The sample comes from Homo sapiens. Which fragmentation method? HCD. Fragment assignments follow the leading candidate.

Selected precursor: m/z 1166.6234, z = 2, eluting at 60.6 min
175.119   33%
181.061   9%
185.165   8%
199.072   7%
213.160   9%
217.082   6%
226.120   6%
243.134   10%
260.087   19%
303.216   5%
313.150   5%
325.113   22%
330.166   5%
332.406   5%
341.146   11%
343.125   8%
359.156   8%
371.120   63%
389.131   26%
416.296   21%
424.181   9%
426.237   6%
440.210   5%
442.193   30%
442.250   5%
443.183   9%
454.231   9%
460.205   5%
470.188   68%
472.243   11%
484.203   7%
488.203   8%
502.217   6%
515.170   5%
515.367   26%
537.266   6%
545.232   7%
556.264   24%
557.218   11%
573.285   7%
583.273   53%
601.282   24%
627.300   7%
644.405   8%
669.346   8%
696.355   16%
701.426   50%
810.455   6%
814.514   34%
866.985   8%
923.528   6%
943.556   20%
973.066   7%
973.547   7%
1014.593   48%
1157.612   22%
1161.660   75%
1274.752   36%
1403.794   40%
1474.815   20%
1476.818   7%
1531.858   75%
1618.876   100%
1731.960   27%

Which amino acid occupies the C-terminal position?
Valine, i.e. V.

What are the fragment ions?
416.296  y4
515.367  y5 +V
644.405  y6 +E
701.426  y7 +G
814.514  y8 +L
943.556  y9 +E
1014.593  y10 +A
1161.660  y11 +F
1274.752  y12 +I
1403.794  y13 +E
1474.815  y14 +A
1531.858  y15 +G
1618.876  y16 +S
1731.960  y17 +L
217.082  b2 +ES
389.131  b4 +GD
488.203  b5 +V
601.282  b6 +L
199.072  b2-H2O
371.120  b4-H2O
470.188  b5-H2O
583.273  b6-H2O
696.355  b7-H2O
460.205  a5
1157.612  p-H2O 2+
185.165  VL-CO internal
213.160  VL internal
243.134  EI internal

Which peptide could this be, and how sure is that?
ESGDVLLSGAEIFAELGEVIKGV - firm

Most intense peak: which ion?
The annotation at m/z 1618.876 is y16, which stands for the last 16 residues (SGAEIFAELGEVIKGV), charge 1+.

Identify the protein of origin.
Ketimine reductase mu-crystallin (CRYM, Q14894), residues 257 to 279.